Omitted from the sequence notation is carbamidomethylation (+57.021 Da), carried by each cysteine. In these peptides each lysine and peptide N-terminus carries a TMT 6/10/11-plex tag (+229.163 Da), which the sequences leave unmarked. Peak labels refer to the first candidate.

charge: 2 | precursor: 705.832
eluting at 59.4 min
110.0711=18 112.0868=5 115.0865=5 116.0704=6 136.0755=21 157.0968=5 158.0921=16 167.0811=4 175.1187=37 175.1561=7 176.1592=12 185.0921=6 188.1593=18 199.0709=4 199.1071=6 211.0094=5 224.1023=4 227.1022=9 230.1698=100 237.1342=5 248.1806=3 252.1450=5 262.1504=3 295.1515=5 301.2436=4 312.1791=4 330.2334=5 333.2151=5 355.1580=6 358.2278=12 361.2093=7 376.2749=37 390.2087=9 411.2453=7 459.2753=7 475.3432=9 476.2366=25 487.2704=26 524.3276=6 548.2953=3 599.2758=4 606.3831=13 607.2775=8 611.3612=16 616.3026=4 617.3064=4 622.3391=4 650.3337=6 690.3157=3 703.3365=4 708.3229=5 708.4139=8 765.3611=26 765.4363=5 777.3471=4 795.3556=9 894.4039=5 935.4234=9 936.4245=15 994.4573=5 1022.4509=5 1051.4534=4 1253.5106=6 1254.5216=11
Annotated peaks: 175.1187: y_1, 262.1504: y_2, 390.2087: y_3, 616.3026: y_5, 703.3365: y_6, 935.4234: y_8, 361.2093: b_1, 476.2366: b_2, 607.2775: b_3, 708.3229: b_4, 795.3556: b_5, 158.0921: y_1-NH3, 599.2758: y_5-NH3, 690.3157: b_4-H2O, 777.3471: b_5-H2O, 333.2151: a_1, 355.1580: PEQ internal, 112.0868: immonium R-NH3, 230.1698: whole tag
Peptide: MDMTSPEQSR
Confidence in the match: 0.99
Molecular formula: C53[13C]4H96N15[15N]O21S2
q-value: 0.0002
Protein match: Chromosome alignment-maintaining phosphoprotein 1 (CHAMP1, Q96JM3)
Taxon: Homo sapiens
Residues the ladder does not order: P6-E7

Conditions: Organism: Homo sapiens. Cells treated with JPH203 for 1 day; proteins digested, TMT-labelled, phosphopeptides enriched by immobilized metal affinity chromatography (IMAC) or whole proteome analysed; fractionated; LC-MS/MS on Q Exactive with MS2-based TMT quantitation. The sample: strain: KKU-213; material: biliary tract cancer cells; extract: whole proteome. Peptides were produced with trypsin as the protease. The instrument in this experiment was Q Exactive.